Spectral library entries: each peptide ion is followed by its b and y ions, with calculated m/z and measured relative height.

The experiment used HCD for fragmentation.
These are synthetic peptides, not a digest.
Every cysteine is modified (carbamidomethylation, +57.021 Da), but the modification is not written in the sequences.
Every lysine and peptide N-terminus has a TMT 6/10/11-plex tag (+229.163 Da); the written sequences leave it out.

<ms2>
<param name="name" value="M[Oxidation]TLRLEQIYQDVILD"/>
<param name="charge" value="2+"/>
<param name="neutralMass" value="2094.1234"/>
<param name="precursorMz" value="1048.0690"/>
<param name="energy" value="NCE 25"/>
<mz>925.008 868.466 981.550 818.932 761.418 1230.708 865.430 247.129 989.565 360.213 1393.771 1521.830 377.206 574.308 591.337 615.858 747.438 859.970 1117.624</mz>
<intensity>10000 7754 5410 4695 612 510 408 306 306 204 204 204 102 102 102 102 102 102 102</intensity>
<ann>"b13++" "b12++" "b14++" "b11++" "b10++" "b8" "y7" "y2" "b6" "y3" "b9" "b10" "b1" "y5" "b3" "b8++" "b4" "y14++" "b7"</ann>
</ms2>

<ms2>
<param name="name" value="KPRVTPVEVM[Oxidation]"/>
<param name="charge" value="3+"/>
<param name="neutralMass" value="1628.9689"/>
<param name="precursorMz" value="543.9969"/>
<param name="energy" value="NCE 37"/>
<mz>683.435 166.053 618.913 265.122 732.969 520.853 569.379 587.428 1365.862 420.795</mz>
<intensity>10000 2800 2000 700 500 400 300 300 300 200</intensity>
<ann>"b8++" "y1" "b7++" "y2" "b9++" "b5++" "b6++" "b1" "b8" "b3++"</ann>
</ms2>

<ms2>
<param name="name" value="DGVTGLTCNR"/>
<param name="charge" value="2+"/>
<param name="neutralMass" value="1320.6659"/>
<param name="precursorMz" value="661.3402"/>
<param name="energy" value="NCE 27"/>
<mz>345.197 977.483 501.287 175.119 772.440 602.335 821.393 720.346 402.219 873.488 289.162 550.240 449.193 1033.519</mz>
<intensity>10000 3799 3201 2900 2100 1700 1500 1300 1200 1200 700 700 500 500</intensity>
<ann>"b1" "y9" "b3" "y1" "b6" "b4" "y7" "y6" "b2" "b7" "y2" "y4" "y3" "b8"</ann>
</ms2>

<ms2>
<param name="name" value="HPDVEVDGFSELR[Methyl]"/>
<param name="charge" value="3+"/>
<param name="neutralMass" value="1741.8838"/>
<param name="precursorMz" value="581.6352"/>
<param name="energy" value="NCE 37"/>
<mz>290.158 367.229 837.410 404.214 722.383 579.309 339.692 518.293 807.420 302.219 189.135 936.479 678.377 665.362 1065.521 431.261 511.261 184.118 453.748 1164.589</mz>
<intensity>10000 5298 4099 3799 3799 3501 2700 2300 2200 1801 1600 1600 1300 700 700 500 300 200 200 200</intensity>
<ann>"b3++" "b1" "y7" "b5++" "y6" "b3" "b4++" "y4" "b5" "y2" "y1" "y8" "b4" "y5" "y9" "y3" "b7++" "b1++" "b6++" "y10"</ann>
</ms2>

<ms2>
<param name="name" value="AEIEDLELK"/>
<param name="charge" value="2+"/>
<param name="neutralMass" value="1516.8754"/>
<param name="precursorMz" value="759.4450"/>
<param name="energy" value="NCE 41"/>
<mz>787.404 430.250 376.276 301.207 489.360 1029.530 543.334 900.488 672.377 731.486 618.402 846.513 975.556 1088.640 1142.614</mz>
<intensity>10000 9302 6201 4600 3301 2800 2600 2000 1899 1801 1500 1100 800 400 300</intensity>
<ann>"b5" "b2" "y1" "b1" "y2" "b7" "b3" "b6" "b4" "y4" "y3" "y5" "y6" "y7" "b8"</ann>
</ms2>

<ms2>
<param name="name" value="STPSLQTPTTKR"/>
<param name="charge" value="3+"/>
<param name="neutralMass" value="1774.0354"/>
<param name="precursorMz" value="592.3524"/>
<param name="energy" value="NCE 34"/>
<mz>679.404 602.335 418.250 175.119 416.266 715.419 587.361 831.525 317.202 800.969 729.927 843.477 466.790 530.819 944.525 932.573 266.692 630.877 1060.631 532.377 734.472 633.424 1357.800</mz>
<intensity>10000 7930 6724 6553 5864 4827 4482 4482 4312 3794 3621 2759 1897 1724 1724 1552 690 690 690 345 345 172 172</intensity>
<ann>"y10++" "b4" "b2" "y1" "y5++" "b5" "y8++" "y5" "b1" "b11++" "y11++" "b6" "y6++" "y7++" "b7" "y6" "y2++" "y9++" "y7" "y2" "y4" "y3" "y10"</ann>
</ms2>

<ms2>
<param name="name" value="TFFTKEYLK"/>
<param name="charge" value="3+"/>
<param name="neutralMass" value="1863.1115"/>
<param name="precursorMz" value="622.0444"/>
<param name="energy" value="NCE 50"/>
<mz>331.218 478.286 376.276 625.355 489.360 652.423 726.402 781.466 606.855 1083.660 542.334</mz>
<intensity>10000 7998 7300 4600 3201 2100 2100 1801 800 600 400</intensity>
<ann>"b1" "b2" "y1" "b3" "y2" "y3" "b4" "y4" "b6++" "b5" "b5++"</ann>
</ms2>

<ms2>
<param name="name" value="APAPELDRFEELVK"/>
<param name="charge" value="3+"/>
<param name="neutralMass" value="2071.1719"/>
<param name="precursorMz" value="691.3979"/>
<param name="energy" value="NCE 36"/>
<mz>886.493 301.207 575.345 376.276 695.393 469.297 689.401 923.504 588.428 475.344 717.471 993.582 802.448 540.306 742.883 678.361 846.513 848.959 799.425 808.477 837.967 398.260 613.840 632.859 1149.683 566.350 753.922 1597.842 1603.889</mz>
<intensity>10000 6001 3799 2900 2100 2000 2000 1801 1700 1600 1600 1500 1400 1100 1100 900 900 700 600 500 400 300 200 200 200 100 100 100 100</intensity>
<ann>"y13++" "b1" "y7++" "y1" "b5" "b3" "y9++" "b7" "y3" "y2" "y4" "y6" "y11++" "b8++" "b11++" "b10++" "y5" "b13++" "b12++" "b6" "y12++" "b2" "b9++" "y8++" "y7" "b4" "y10++" "b12" "y11"</ann>
</ms2>

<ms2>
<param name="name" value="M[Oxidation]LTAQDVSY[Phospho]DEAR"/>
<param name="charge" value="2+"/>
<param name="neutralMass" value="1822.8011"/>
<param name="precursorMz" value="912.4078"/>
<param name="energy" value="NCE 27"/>
<mz>375.199 919.356 246.156 905.460 377.206 175.119 1449.617 591.337 490.290 820.287 1233.478 1004.528 1034.383 1334.526 662.374 790.433 1578.660 1447.610 1649.697 733.255 1091.560 490.226</mz>
<intensity>10000 9902 8101 7998 4299 3201 3101 2800 2700 2700 2400 2200 2200 2200 2000 2000 1899 1801 1100 700 700 500</intensity>
<ann>"y3" "y7" "y2" "b6" "b1" "y1" "b10" "b3" "b2" "y6" "y10" "b7" "y8" "y11" "b4" "b5" "b11" "y12" "b12" "y5" "b8" "y4"</ann>
</ms2>